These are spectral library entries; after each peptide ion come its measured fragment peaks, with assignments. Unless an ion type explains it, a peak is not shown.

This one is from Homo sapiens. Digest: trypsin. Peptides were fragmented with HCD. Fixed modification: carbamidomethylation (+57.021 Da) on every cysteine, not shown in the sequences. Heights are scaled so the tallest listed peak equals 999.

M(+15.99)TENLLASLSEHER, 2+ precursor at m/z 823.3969
104.054: 179 (Imm-M)
110.072: 235 (Imm-H)
173.129: 127 (internal-SL-CO)
175.119: 449 (y1)
185.093: 80 (b2-CH4SO)
201.124: 122 (internal-SL)
221.096: 71 (a2)
244.093: 69 (internal-EN)
249.090: 275 (b2)
267.109: 82 (internal-EH)
304.162: 73 (y2)
357.178: 93 (internal-ENL)
378.133: 108 (b3)
441.223: 135 (y3)
492.178: 175 (b4)
541.263: 80 (b5-CH4SO)
605.261: 380 (b5)
657.297: 275 (y5)
718.343: 86 (b6)
770.380: 190 (y6)
791.400: 123 (precursor-CH4SO^2)
814.398: 102 (precursor-H2O^2)
814.886: 138 (precursor-NH3^2)
857.412: 577 (y7)
928.450: 999 (y8)
1041.535: 727 (y9)
1154.621: 170 (y10)
1268.661: 258 (y11)
1397.708: 85 (y12)
Est. probability: 0.99

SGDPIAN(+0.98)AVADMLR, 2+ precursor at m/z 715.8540
145.062: 32 (b2)
175.120: 55 (y1)
183.150: 421 (internal-PI-CO)
185.093: 21 (internal-DP-CO)
211.145: 271 (internal-PI)
213.088: 25 (internal-DP)
260.089: 119 (b3)
282.183: 143 (internal-PIA)
288.204: 24 (y2)
326.174: 40 (internal-DPI)
339.131: 27 (b4-H2O)
357.143: 151 (b4)
397.210: 171 (internal-DPIA)
419.246: 154 (y3)
442.232: 78 (a5)
452.216: 55 (b5-H2O)
468.249: 54 (internal-PIAN(+0.98)A)
470.227: 337 (b5)
523.255: 66 (b6-H2O)
534.274: 80 (y4)
541.265: 434 (b6)
567.317: 27 (internal-PIAN(+0.98)AV)
577.312: 23 (y11-H2O^2)
586.315: 259 (y11^2)
605.312: 264 (y5)
638.276: 28 (b7-H2O)
656.291: 32 (b7)
704.380: 350 (y6)
709.323: 29 (b8-H2O)
727.329: 100 (b8)
775.417: 332 (y7)
826.398: 45 (b9)
873.425: 39 (y8-NH3)
890.445: 999 (y8)
943.473: 38 (y9-H2O)
961.483: 991 (y9)
1074.566: 94 (y10)
1171.623: 78 (y11)
Est. probability: 0.99

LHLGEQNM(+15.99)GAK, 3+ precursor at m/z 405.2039
110.072: 625 (Imm-H)
129.103: 509 (y1-H2O)
130.086: 447 (y1-NH3)
147.113: 656 (y1)
218.150: 199 (y2)
223.156: 84 (a2)
251.150: 999 (b2)
258.146: 61 (y3-NH3)
275.171: 520 (y3)
358.210: 175 (y4-CH4SO)
364.233: 419 (b3)
421.257: 215 (b4)
422.208: 235 (y4)
472.255: 202 (y5-CH4SO)
536.252: 357 (y5)
550.303: 251 (b5)
647.282: 80 (y6-NH3)
Est. probability: 0.99

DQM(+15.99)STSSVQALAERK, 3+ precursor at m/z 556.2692
101.070: 410 (Imm-Q)
102.054: 112 (Imm-E)
129.102: 260 (y1-H2O)
130.086: 138 (y1-NH3)
147.113: 374 (y1)
200.103: 162 (internal-QA)
216.098: 420 (a2)
226.082: 128 (b2-H2O)
227.066: 239 (b2-NH3)
228.135: 83 (internal-VQ)
235.074: 259 (internal-M(+15.99)S)
244.093: 846 (b2)
303.212: 113 (y2)
308.692: 114 (y5^2)
327.129: 146 (b3-CH4SO)
391.129: 161 (b3)
399.234: 143 (y7-H2O^2)
399.729: 228 (y7-NH3^2)
408.238: 233 (y7^2)
432.257: 153 (y3)
457.775: 199 (y8^2)
503.294: 791 (y4)
544.809: 234 (y10^2)
595.333: 359 (y11^2)
616.376: 721 (y5)
638.847: 911 (y12^2)
666.250: 86 (b6)
680.366: 354 (y13-CH4SO^2)
687.414: 999 (y6)
703.860: 125 (y13-NH3^2)
712.363: 558 (y13^2)
735.263: 120 (b7-H2O)
798.449: 210 (y7-NH3)
815.471: 791 (y7)
1088.603: 195 (y10)
1189.667: 118 (y11)
Est. probability: 0.90